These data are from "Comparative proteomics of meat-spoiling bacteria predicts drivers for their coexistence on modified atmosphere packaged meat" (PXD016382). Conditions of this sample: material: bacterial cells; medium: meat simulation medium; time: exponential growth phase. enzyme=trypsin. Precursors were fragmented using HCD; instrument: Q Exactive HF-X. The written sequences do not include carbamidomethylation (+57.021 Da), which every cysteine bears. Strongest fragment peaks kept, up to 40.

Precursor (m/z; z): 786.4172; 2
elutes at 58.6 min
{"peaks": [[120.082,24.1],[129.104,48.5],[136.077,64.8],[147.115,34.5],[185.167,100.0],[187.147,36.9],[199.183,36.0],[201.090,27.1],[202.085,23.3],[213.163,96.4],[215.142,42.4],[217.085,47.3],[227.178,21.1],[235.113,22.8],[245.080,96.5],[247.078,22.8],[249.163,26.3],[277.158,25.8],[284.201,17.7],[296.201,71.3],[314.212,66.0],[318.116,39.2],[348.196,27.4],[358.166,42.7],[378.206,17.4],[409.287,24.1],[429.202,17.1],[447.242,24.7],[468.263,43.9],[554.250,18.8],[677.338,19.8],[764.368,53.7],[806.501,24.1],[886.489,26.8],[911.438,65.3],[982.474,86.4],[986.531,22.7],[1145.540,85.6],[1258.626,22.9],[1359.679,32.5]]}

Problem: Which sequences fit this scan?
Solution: VLTLYAFSTENWK
Probability correct: 99%

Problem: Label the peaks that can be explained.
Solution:
- 147.115: y1
- 447.242: y3
- 677.338: y5
- 764.368: y6
- 911.438: y7
- 982.474: y8
- 1145.540: y9
- 1258.626: y10
- 1359.679: y11
- 213.163: b2
- 314.212: b3
- 129.104: y1-H2O
- 296.201: b3-H2O
- 409.287: b4-H2O
- 185.167: a2
- 187.147: int LT-CO
- 215.142: int LT
- 235.113: int YA
- 249.163: int LY-CO
- 277.158: int LY
- 348.196: int LYA
- 378.206: int TLY
- 120.082: immonium F
- 136.077: immonium Y

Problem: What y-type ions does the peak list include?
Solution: y1, y3, y5, y6, y7, y8, y9, y10 and y11.

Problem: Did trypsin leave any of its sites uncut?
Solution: No, none.

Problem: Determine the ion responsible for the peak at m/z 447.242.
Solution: The identity of the m/z 447.242 peak is y3: the last 3 residues (NWK), charge 1+.